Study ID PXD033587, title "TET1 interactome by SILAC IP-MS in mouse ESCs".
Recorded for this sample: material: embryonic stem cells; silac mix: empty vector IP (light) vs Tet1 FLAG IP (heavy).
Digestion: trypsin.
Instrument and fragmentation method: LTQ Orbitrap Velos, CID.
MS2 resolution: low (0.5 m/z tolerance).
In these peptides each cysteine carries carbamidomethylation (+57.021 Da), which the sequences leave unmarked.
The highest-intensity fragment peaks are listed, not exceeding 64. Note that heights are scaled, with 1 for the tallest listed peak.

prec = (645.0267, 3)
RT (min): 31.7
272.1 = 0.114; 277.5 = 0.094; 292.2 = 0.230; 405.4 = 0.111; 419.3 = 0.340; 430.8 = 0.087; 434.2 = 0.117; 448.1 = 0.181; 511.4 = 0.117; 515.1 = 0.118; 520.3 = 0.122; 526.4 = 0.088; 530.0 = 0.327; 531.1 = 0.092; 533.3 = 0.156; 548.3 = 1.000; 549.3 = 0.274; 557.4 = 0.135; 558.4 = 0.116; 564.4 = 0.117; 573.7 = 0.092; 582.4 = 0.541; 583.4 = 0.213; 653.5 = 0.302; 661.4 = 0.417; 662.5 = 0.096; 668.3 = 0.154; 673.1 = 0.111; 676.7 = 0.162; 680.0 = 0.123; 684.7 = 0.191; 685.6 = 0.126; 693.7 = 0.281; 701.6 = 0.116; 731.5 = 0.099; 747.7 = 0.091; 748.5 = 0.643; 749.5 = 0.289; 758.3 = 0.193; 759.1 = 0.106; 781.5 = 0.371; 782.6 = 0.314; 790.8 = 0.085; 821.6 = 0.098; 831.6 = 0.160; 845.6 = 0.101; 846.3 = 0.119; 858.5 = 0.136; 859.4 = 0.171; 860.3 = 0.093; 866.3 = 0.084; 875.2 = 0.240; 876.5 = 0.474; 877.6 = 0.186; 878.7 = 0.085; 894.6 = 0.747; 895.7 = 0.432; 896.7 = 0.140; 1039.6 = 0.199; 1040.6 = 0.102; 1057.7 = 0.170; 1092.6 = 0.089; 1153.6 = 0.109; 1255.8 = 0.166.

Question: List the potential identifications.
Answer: LLQQVAQIYQSIEFSR(+10) (very high, 99%)

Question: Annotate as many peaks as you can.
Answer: 548.3 [y4] | 894.6 [b8] | 748.5 [y6] | 582.4 [b5] | 876.5 [y7] | 895.7 [b8 isotope] | 661.4 [y5] | 781.5 [b7] | 419.3 [y3] | 653.5 [b6] | 749.5 [y6 isotope] | 693.7 [b12 2+] | 549.3 [y4 isotope] | 875.2 [b15 2+] | 583.4 [b5 isotope] | 1039.6 [y8] | 758.3 [b13 2+] | 877.6 [y7 isotope] | 448.1 [b8 2+] | 1057.7 [b9] | 676.7 [y11 2+] | 831.6 [b14 2+] | 511.4 [y8-H2O 2+] | 272.1 [y2] | 1040.6 [y8 isotope] | 662.5 [y5 isotope]